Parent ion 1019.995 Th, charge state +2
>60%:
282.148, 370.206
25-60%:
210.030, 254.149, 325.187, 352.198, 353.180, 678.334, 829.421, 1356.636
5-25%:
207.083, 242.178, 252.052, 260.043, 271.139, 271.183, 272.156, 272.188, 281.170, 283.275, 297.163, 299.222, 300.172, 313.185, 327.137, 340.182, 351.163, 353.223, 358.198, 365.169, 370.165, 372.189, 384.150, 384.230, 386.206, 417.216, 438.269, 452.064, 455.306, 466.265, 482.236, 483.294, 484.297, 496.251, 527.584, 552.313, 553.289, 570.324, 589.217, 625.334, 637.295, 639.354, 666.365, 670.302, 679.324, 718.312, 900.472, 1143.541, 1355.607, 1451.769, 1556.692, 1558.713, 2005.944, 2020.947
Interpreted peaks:
282.148: b3-NH3
352.198: b4-H2O
353.180: b4-NH3
370.206: b4
386.206: internal-AISN
466.265: b5-NH3
483.294: b5
552.313: b6-H2O
553.289: b6-NH3
570.324: b6
625.334: y5
666.365: b7-H2O
829.421: y7
900.472: y8
1143.541: y10
1355.607: y12
1556.692: y14
Proposed peptide: QAVAISNPDNEAGFSSIYR (90%)
Molecular formula: C88H135N25O31; Matched intensity: 42%; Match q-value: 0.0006; Protein match: Long-chain-fatty-acid--CoA ligase 2 (FAA2, P39518); Measured neutral mass: 2037.975 Da; Order not shown by the fragments: Q1-A4, P8-D9, N10-E11, G13-F14, S15-R19

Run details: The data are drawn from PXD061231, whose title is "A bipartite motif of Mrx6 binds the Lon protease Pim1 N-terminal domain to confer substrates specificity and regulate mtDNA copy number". The sample was taken from Saccharomyces cerevisiae. The sample: material: mitochondria. Digested with trypsin. MS instrument: impact II. Charge deconvolution was applied to those fragments whose charge was readable.